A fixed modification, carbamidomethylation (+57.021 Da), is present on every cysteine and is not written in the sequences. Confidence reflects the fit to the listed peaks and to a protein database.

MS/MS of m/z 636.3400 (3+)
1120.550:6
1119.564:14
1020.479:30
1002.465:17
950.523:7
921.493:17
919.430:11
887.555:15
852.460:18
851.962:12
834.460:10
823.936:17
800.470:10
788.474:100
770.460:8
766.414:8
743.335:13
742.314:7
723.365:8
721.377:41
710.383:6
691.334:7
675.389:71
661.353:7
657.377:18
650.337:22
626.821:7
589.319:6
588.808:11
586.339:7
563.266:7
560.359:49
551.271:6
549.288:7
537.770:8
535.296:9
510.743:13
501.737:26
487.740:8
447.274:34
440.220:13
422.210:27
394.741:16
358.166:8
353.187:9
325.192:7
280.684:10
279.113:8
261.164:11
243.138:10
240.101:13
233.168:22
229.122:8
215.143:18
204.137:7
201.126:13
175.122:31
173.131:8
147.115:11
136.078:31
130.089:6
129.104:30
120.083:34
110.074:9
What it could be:
1) FLDKGDENTVIDLGSKR, 99%
Mods: none
Chemical formula: C82H135N23O29
Explained intensity: 53%
Bonds covered: 9 of 16
Observed mass: 1905.998 Da
Order taken from the database: F1-L2, K4-N8, G14-K16
Fragment ions:
120.083 immonium F
173.131 internal TV-CO
175.122 y1
201.126 internal TV
229.122 internal LD
233.168 a2
261.164 b2
280.684 y5^2
394.741 y7^2
447.274 y4
501.737 b9-H2O^2
510.743 b9^2
551.271 b10-H2O^2
560.359 y5
657.377 y6-H2O
675.389 y6
766.414 y14^2
770.460 y7-H2O
788.474 y7
823.936 y15^2
919.430 b8
1002.465 b9-H2O
1020.479 b9

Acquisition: Sample species: Homo sapiens. Fragmentation: HCD.